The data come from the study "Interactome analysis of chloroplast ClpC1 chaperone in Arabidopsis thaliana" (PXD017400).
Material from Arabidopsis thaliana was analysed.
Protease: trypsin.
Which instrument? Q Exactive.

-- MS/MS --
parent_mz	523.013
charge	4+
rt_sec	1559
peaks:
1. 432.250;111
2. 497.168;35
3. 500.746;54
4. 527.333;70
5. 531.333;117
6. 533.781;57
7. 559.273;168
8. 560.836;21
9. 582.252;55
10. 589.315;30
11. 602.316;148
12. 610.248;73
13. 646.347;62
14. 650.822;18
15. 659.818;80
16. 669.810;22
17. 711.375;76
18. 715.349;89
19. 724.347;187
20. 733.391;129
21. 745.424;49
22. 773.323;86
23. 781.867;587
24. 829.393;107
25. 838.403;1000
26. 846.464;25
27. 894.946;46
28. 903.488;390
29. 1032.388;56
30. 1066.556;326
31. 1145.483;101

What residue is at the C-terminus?
Arginine (R).

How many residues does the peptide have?
A total of 18 residues.

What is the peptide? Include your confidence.
AQTILDEDHYGLSDVKER (99%)

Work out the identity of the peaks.
432.250 y_3, 497.168 internal DEDH, 531.333 y_4, 533.781 y_9++, 559.273 y_14+++, 602.316 y_10++, 646.347 y_5, 650.822 y_11-H2O++, 659.818 y_11++, 669.810 b_12-H2O++, 715.349 y_12-H2O++, 724.347 y_12++, 733.391 y_6, 781.867 y_13++, 829.393 b_15++, 838.403 y_14++, 846.464 y_7, 894.946 y_15++, 903.488 y_8, 1066.556 y_9

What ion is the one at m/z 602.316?
At m/z 602.316: y_10++, corresponding to the last 10 residues (HYGLSDVKER), charge 2+.

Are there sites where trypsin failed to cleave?
1, namely after K16.

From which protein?
Lon protease homolog 1, mitochondrial (LON1, P93655), residues 424 to 441; number of other genes with the same peptide: 4.

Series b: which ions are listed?
b15.